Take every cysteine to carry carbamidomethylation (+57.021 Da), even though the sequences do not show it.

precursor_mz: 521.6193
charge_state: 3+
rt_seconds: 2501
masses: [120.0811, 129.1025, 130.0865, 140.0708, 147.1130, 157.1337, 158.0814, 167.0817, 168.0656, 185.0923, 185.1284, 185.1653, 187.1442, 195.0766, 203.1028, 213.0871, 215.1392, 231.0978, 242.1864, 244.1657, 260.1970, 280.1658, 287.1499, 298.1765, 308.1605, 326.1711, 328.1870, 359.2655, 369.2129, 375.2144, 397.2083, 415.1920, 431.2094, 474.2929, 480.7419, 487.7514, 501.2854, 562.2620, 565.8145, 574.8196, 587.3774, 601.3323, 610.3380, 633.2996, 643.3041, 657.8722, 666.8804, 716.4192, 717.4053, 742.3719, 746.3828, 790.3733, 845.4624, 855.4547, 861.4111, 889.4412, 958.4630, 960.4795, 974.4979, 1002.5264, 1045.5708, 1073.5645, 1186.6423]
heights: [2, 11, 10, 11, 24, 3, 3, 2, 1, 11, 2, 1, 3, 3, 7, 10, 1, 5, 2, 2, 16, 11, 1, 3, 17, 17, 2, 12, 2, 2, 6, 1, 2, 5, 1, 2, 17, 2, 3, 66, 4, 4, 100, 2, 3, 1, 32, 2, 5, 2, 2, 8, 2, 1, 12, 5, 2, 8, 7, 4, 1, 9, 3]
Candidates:
1. ETLAFREELDVLK (near certain)
Molecular formula: C70H115N17O23; Precursor mass error: +0.6 ppm; Bonds covered: 12 of 12; Order not shown by the fragments: none
Marked peaks: y1+ at 147.1130 | y2+ at 260.1970 | y3+ at 359.2655 | y4+ at 474.2929 | y5+ at 587.3774 | y6+ at 716.4192 | y7+ at 845.4624 | y8++ at 501.2854 | y9++ at 574.8196 | y10++ at 610.3380 | y11++ at 666.8804 | y12++ at 717.4053 | b2+ at 231.0978 | y1-H2O+ at 129.1025 | y1-NH3+ at 130.0865 | y2-H2O+ at 242.1864 | y9-H2O++ at 565.8145 | y10-H2O++ at 601.3323 | y11-H2O++ at 657.8722 | b2-H2O+ at 213.0871 | b3-H2O+ at 326.1711 | b4-H2O+ at 397.2083 | b8-H2O+ at 958.4630 | a2+ at 203.1028 | LA-CO internal at 157.1337 | LA internal at 185.1284 | TL-CO internal at 187.1442 | TL internal at 215.1392 | LDV internal at 328.1870 | AFR internal at 375.2144 | REE internal at 415.1920 | FREE internal at 562.2620 | Imm-F at 120.0811

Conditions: Sample conditions: run type: standard. Fragmentation: HCD. Material: synthetic peptides.